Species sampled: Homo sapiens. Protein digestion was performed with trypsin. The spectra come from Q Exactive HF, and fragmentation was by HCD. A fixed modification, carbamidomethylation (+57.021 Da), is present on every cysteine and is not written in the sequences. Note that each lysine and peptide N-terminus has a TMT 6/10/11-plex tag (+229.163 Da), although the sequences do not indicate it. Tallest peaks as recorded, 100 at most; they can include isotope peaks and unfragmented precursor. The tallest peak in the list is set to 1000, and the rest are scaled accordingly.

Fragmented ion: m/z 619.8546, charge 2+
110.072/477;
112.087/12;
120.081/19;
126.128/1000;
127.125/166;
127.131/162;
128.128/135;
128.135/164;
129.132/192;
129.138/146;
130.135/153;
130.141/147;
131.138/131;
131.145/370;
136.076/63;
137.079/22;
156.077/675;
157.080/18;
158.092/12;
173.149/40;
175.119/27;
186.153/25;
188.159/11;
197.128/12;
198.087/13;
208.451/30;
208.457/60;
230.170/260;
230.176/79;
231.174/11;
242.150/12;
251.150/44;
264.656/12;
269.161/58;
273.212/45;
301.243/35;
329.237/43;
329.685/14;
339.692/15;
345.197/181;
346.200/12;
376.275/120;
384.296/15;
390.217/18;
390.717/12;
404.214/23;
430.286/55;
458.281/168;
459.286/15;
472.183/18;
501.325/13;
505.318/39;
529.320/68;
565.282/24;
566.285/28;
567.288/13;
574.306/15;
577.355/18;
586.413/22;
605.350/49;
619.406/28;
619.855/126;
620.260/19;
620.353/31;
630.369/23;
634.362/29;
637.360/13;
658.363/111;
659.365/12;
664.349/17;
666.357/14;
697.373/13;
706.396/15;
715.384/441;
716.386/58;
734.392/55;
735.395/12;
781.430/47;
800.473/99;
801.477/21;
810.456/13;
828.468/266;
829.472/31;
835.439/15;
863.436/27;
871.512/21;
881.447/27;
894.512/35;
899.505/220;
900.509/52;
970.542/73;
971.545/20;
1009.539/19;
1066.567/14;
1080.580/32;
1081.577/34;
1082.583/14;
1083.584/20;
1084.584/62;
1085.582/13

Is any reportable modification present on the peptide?
No modification to report.

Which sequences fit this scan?
VEAEGLAALH
Probability: 99%

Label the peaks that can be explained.
mz,ion
110.072,immonium H
126.128,tag reporter
127.125,tag reporter
127.131,tag reporter
128.128,tag reporter
128.135,tag reporter
129.132,tag reporter
129.138,tag reporter
130.135,tag reporter
130.141,tag reporter
131.138,tag reporter
131.145,tag reporter
156.077,y1
157.080,y1 13C
230.170,tag ion
231.174,tag ion 13C
242.150,internal GLA
251.150,y2-H2O
269.161,y2
301.243,a1
329.237,b1
430.286,a2
458.281,b2
459.286,b2 13C
501.325,a3
529.320,b3
619.855,parent^2
620.353,parent^2 13C
630.369,a4
658.363,b4
659.365,b4 13C
697.373,b5-H2O
715.384,b5
716.386,b5 13C
781.430,y8
800.473,a6
801.477,a6 13C
810.456,b6-H2O
828.468,b6
829.472,b6 13C
871.512,a7
899.505,b7
900.509,b7 13C
970.542,b8
971.545,b8 13C

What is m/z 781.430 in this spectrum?
The peak at m/z 781.430 is y8: the last 8 residues (AEGLAALH), charge 1+.

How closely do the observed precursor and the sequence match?
That is an error of +6.2 ppm, since the calculated m/z is 619.8507.

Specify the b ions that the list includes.
b1, b2, b3, b4, b5, b6, b7 and b8.

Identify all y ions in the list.
y1, y2 and y8.